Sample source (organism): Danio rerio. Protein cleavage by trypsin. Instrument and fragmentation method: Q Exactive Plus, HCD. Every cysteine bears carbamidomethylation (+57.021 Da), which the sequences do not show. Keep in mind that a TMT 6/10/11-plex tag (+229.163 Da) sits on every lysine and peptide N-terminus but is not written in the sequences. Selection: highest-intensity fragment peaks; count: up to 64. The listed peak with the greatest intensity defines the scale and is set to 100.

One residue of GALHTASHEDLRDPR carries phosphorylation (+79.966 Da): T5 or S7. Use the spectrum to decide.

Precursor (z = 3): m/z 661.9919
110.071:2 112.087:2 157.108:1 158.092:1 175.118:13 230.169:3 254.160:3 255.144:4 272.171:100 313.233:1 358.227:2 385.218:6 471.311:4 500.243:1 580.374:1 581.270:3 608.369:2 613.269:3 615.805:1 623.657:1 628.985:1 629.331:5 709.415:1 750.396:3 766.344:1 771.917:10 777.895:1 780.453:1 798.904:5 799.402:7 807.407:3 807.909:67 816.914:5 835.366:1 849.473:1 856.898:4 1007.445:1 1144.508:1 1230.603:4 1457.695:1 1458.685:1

site: S7 | peptide: GALHTAS(ph)HEDLRDPR. Looking at b5 at 709.415 and b6 at 780.453, the match is with S7, not with T5.

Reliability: confident, 99%
Peak annotations: 175.118 [y1] | 272.171 [y2] | 358.227 [b2] | 471.311 [b3] | 608.369 [b4] | 709.415 [b5] | 780.453 [b6] | 856.898 [b13++] | 157.108 [y1-H2O] | 158.092 [y1-NH3] | 254.160 [y2-H2O] | 255.144 [y2-NH3] | 849.473 [b7-H3PO4] | 1230.603 [b10-H3PO4] | 615.805 [b10-H3PO4++] | 750.396 [b12-H3PO4++] | 807.909 [b13-H3PO4++] | 580.374 [a4] | 629.331 [precursor-H3PO4+++] | 385.218 [internal DLR] | 500.243 [internal DLRD] | 110.071 [immonium H] | 112.087 [immonium R-NH3] | 230.169 [cleaved tag]